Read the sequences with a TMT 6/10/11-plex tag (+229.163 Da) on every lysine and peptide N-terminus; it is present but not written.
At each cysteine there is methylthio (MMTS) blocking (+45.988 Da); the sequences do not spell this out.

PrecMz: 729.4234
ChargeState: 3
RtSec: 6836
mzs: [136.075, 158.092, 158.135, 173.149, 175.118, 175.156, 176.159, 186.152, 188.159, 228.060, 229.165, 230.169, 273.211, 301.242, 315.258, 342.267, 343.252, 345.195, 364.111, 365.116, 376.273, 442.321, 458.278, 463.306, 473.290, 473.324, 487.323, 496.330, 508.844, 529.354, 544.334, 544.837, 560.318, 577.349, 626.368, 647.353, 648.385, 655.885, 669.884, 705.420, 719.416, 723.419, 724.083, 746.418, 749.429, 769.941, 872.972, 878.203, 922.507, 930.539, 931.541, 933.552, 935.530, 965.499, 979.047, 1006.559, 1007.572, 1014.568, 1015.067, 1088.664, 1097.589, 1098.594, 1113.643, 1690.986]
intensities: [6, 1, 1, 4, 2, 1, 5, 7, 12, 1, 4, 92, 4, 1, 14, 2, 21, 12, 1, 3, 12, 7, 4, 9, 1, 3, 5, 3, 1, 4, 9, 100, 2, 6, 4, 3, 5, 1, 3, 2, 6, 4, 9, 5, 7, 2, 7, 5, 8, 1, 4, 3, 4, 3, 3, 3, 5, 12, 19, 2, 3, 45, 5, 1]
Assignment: IVSSKDYSVTANSK [confident, 99%]
PTMs: only the fixed ones | Calculated mass: 2185.2563 Da | Precursor error: -3.6 ppm | Intensity explained: 70% | Bond coverage: 12 of 13 | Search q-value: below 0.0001 | Residues whose order the peaks leave open: S4-K5
Annotation: 544.84 -> b6^2; 230.17 -> intact tag; 1098.59 -> y8; 343.25 -> b1; 315.26 -> a1; 376.27 -> y1; 463.31 -> y2; 922.51 -> y13^2; 872.97 -> y12^2; 442.32 -> b2; 749.43 -> y5; 136.08 -> immonium Y; 577.35 -> y3; 719.42 -> b9^2; 648.39 -> y4; 487.32 -> b5^2; 626.37 -> b7^2; 935.53 -> y7; 723.42 -> parent-H2O^3; 529.35 -> b3; 669.88 -> b8^2; 647.35 -> internal-SSKD; 560.32 -> y3-NH3; 1088.66 -> b6; 769.94 -> b10^2; 473.29 -> internal-KD

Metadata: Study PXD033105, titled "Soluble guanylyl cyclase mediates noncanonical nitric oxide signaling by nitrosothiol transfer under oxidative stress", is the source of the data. The study covers Mus musculus and Rattus norvegicus. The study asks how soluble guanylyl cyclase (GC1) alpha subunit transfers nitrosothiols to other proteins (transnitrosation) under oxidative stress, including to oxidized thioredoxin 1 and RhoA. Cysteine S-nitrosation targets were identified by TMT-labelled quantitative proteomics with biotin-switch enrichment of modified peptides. The proteins had been digested by trypsin. Instrument used: Q Exactive HF.